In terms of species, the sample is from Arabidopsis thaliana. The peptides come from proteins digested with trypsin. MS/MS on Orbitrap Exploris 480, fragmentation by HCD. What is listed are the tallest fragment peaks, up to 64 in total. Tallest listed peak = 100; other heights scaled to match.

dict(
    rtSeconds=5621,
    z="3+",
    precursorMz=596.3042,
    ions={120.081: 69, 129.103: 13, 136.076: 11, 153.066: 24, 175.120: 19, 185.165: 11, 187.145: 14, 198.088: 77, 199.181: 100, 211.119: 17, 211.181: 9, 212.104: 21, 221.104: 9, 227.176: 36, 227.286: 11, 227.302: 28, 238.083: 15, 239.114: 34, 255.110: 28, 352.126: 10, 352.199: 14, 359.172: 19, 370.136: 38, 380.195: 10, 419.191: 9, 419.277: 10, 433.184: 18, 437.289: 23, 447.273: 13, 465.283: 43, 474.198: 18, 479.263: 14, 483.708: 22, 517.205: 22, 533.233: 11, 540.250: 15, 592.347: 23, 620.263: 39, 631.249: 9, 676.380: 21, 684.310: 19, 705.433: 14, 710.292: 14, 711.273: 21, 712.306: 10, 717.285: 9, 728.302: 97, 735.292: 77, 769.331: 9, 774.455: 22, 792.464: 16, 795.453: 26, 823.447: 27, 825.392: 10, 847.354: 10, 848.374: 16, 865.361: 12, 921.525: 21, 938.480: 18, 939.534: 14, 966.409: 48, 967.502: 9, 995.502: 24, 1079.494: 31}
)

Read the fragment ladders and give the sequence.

Precursor (3+) at m/z 596.3042: neutral mass 1785.891 Da.

y series, read from the C-terminus, beginning at water plus a proton (19.018):
y1 175.120: +156.102 = R
y3 419.191: +244.071 = tentatively D + E, or M(+15.99) + P, order unknown
y4 533.233: +114.042 = N
y5 620.263: +87.030 = S
y6 735.292: +115.029 = D
y7 848.374: +113.082 = L/I
Gap from the last y ion to MH+: 938.52 = a gap of unknown composition

The b-ion series, read from the N-terminus, with a start of 1.007 (one proton):
b(n) 479.263: +478.256 = a gap of unknown composition
b(n) 592.347: +113.084 = L/I
b(n) 705.433: +113.086 = L/I
b(n) 792.464: +87.031 = S
b(n) 939.534: +147.070 = F

The steps fix {478.256}LLSFLDSN{244.071}R, where a mass stands for residues that they leave open. Mass does not tell L from I, so L stands for either.

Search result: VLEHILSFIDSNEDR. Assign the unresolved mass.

478.256 = VLEH (calculated 478.254)
244.071 = ED (calculated 244.070)
Whole peptide: calculated 1785.890 Da, measured 1785.891.

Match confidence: 0.99
Peak annotations:
120.08,immonium F
175.12,y1+
185.17,a2+
380.20,internal-LEH
419.19,y3+
479.26,b4+
533.23,y4+
592.35,b5+
620.26,y5+
705.43,b6+
717.29,y6-H2O+
735.29,y6+
774.46,b7-H2O+
792.46,b7+
848.37,y7+
921.53,b8-H2O+
939.53,b8+